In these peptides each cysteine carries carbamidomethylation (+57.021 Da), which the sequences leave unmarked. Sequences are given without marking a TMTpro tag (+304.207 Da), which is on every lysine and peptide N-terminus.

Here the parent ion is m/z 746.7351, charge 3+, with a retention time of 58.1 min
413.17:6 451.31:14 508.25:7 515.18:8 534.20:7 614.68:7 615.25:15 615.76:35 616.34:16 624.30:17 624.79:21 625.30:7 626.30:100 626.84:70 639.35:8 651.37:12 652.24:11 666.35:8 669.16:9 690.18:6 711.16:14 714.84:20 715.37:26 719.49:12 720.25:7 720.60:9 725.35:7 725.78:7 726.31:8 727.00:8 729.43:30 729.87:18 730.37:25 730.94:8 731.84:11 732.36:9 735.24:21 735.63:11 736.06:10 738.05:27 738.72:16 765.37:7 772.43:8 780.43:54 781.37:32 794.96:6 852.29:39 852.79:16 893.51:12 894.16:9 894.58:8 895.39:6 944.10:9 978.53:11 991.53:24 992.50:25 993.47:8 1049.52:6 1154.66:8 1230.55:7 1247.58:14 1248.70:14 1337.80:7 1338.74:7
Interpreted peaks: 651.37: y5+, 765.37: y6+ +N, 893.51: y7+ +Q, 992.50: y8+ +V, 1049.52: y9+ +G, 1247.58: y11+ +PT, 624.79: y11++, 729.87: y13++ +PN, 894.16: y16++ +TLN, 666.35: b3+ +FTL, 780.43: b4+ +N, 991.53: b6+ +PN, 1230.55: y11-NH3+, 781.37: b4+ isotope, 993.47: y8+ isotope
Top candidate: FTLNPNPTGVQNPHIER
Estimated confidence: very high, 99%
Modified residues: only the fixed ones | Formula: C93[13C]7H157N27[15N]2O29 | Intensity explained: 25% | Backbone bonds with an ion: 9 of 16 | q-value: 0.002 | Source protein: Dual specificity mitogen-activated protein kinase kinase 4 (MAP2K4, P45985) | Position in protein: 59-75 | Observed mass: 2237.183 Da | Stretches of unproven order: T2-L3, P5-N6, P7-T8, P13-R17

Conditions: Sample organism: Homo sapiens. Experimental condition: strain: Ramos; material: cells; extract: streptavidin enrichment of probe-labelled proteins (protein-directed ABPP); method: TMT multiplex, MS3, Orbitrap; multiplexed conditions: DMSO or competitors FWG-1A, FWG-1B, FWG-2A, FWG-2B (50 µM, 3 h) followed by alkyne probes FWG-3A, FWG-3B, FWG-4A, FWG-4B (10 µM, 1 h); fraction: 08. Digested with trypsin. Spectra were acquired by CID fragmentation. Fragment masses are of low resolution, good to about 0.5 m/z.